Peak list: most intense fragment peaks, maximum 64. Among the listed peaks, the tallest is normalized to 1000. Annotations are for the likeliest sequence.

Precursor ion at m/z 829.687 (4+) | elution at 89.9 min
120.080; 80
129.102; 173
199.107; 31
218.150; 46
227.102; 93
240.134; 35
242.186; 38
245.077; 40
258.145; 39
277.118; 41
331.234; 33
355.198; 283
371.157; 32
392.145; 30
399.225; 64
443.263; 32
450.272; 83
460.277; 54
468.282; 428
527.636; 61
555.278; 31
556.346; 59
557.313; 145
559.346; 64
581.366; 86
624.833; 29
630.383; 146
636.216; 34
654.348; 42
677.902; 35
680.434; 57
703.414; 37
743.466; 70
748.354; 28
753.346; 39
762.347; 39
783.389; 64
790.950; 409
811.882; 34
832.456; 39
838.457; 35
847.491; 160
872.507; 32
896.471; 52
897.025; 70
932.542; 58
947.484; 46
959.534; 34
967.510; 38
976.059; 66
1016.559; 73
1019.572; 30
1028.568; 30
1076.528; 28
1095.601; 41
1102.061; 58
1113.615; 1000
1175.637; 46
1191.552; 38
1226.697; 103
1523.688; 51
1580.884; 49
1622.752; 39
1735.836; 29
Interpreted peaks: y2+ = 218.15, y3+ = 331.23, y4+ = 460.28, y5+ = 559.35, y6+ = 630.38, y7+ = 743.47, y8+ = 872.51, y9+ = 959.53, y10+ = 1016.56, y11+ = 1113.62, y11++ = 557.31, y12+ = 1226.70, y13++ = 677.90, y15+ = 1580.88, y15++ = 790.95, y15+++ = 527.64, y16++ = 847.49, y17++ = 897.03, y18++ = 932.54, y19++ = 976.06, y20++ = 1019.57, b2+ = 242.19, b4+ = 443.26, b5+ = 556.35, b6+ = 703.41, b7+ = 832.46, b8+ = 947.48, b9+ = 1076.53, b10+ = 1191.55, b14+ = 1523.69, b14++ = 762.35, b15+ = 1622.75, b15++ = 811.88, b16+ = 1735.84, b20++ = 1102.06, y1-H2O+ = 129.10, y11-H2O+ = 1095.60, b14-H2O++ = 753.35, internal-PE-CO = 199.11, internal-PE = 227.10, internal-EK-H2O = 240.13, internal-ED = 245.08, internal-EK = 258.15, internal-FE = 277.12, internal-PEK = 355.20, internal-PGSE = 371.16, internal-FED = 392.15, internal-LPEK = 468.28, internal-PGSEIA = 555.28, F immonium = 120.08
Peptide matches:
  LKNSIFEDEDSSSAVLPEKIPGSEIAVEIAK (99%)
PTMs: none
Calculated monoisotopic mass: 3314.7133 Da
Order not fixed by the main ion series: L1-K2, N3-S4, P17-E18, A30-K31

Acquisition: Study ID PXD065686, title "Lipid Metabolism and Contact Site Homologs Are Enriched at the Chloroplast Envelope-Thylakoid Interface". Taxonomy: Lathyrus oleraceus. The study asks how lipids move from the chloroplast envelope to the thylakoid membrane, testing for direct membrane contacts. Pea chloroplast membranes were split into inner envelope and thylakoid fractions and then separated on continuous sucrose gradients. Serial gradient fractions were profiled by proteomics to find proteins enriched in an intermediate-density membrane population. Sample conditions: material: chloroplast membrane fraction; extract: sucrose gradient membrane fraction, in-gel tryptic digest. The proteins had been digested by trypsin. Instrument used: Orbitrap Eclipse.